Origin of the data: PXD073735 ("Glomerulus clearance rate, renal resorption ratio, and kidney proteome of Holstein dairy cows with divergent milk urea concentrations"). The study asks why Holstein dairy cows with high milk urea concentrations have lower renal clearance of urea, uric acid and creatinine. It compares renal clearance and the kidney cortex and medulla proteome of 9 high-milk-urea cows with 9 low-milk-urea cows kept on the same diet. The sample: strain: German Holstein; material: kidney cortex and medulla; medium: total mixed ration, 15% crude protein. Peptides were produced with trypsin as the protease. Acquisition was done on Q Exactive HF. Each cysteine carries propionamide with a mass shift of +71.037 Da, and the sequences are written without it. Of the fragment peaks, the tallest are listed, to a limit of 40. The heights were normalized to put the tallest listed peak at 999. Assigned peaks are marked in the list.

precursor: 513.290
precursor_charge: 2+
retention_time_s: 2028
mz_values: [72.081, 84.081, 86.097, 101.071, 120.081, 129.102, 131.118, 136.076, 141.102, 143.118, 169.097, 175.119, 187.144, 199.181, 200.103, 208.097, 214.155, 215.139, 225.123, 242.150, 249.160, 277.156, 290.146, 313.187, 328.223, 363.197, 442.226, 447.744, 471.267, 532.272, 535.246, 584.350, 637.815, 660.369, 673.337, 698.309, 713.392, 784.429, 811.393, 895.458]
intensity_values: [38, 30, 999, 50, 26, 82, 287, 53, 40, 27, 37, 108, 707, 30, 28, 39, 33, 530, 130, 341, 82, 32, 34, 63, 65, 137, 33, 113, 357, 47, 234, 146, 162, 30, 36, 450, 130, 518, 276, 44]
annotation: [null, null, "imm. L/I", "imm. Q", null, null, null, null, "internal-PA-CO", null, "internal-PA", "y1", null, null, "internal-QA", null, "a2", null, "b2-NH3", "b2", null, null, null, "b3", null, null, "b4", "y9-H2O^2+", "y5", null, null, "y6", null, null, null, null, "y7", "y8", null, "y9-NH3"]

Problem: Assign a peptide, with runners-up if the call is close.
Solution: LQAELPAGAR, very strong, 99%
Looks chimeric with: TLIYGDTSR/2 at m/z 513.27, with b2 215.139, b3 328.223, y3 363.197, y5 535.246, y6 698.309, y7 811.393